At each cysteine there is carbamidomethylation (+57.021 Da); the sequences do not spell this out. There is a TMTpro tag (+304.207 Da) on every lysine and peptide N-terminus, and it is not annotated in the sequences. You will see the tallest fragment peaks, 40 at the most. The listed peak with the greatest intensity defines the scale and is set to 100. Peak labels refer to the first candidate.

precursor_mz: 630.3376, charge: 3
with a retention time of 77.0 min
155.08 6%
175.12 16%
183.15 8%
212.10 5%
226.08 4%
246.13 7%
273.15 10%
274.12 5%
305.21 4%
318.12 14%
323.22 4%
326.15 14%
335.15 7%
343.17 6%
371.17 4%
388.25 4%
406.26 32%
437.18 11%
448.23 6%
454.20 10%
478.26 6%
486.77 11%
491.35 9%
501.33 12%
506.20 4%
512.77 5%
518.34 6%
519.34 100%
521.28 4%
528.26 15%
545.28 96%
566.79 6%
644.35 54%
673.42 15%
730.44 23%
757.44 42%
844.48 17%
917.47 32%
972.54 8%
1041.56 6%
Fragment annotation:
175.12  y1 +R
335.15  y2 +C
448.23  y3 +I
545.28  y4 +P
273.15  y4++
644.35  y5 +V
757.44  y6 +I
917.47  y7 +C
406.26  b1 +T
519.34  b2 +L
673.42  b4 +PG
730.44  b5 +G
844.48  b6 +N
972.54  b7 +Q
318.12  y2-NH3
528.26  y4-NH3
501.33  b2-H2O
491.35  a2
155.08  int PG
212.10  int PGG
246.13  int CI-CO
274.12  int CI
326.15  int PGGN
371.17  int PIC
454.20  int PGGNQ
305.21  intact tag
First choice: TLPGGNQCIVPICR [0.99]
Mods: only the fixed ones
Calculated monoisotopic mass: 1887.9984 Da
Bonds covered: 12 of 13
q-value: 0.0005
Order not fixed by the main ion series: P3-G4

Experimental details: Derived from Homo sapiens. Digestion: trypsin. Recorded with HCD fragmentation (instrument: Orbitrap Exploris 480).